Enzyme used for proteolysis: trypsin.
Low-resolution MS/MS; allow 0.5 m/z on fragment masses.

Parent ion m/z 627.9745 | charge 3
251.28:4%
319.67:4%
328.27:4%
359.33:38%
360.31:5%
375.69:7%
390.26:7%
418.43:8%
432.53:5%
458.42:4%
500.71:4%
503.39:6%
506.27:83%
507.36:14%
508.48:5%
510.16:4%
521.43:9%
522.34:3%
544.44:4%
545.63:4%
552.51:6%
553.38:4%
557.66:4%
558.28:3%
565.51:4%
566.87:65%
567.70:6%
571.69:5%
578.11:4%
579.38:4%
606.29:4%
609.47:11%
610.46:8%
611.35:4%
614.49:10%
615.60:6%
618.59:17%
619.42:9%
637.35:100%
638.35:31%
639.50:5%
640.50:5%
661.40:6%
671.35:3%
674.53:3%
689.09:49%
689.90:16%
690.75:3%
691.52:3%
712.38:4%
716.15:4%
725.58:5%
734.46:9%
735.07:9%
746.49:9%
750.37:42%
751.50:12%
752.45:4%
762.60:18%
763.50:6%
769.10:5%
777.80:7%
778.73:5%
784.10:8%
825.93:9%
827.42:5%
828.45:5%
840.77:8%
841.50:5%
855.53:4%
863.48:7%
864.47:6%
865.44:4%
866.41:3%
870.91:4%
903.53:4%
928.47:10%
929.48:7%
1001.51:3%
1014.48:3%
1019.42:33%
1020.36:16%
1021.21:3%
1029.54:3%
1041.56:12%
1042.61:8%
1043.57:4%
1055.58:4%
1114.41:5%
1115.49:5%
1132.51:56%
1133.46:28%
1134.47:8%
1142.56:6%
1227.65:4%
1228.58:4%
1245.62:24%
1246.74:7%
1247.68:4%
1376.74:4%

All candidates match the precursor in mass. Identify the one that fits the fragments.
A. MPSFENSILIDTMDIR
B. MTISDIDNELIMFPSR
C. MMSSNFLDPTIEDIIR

Option: B; peptide: MTISDIDNELIMFPSR. Ion matches (b and y): 10 for A, 16 for B and 0 for C.

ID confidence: 99%
Fragment matches: 359.33 y3; 506.27 y4; 637.35 y5; 750.37 y6; 863.48 y7; 661.40 b6; 1019.42 b9; 1132.51 b10; 566.87 b10^2; 1245.62 b11; 1376.74 b12; 689.09 b12^2; 762.60 b13^2; 614.49 b11-H2O^2; 360.31 y3 isotope; 507.36 y4 isotope; 638.35 y5 isotope; 751.50 y6 isotope; 1020.36 b9 isotope; 1133.46 b10 isotope; 1246.74 b11 isotope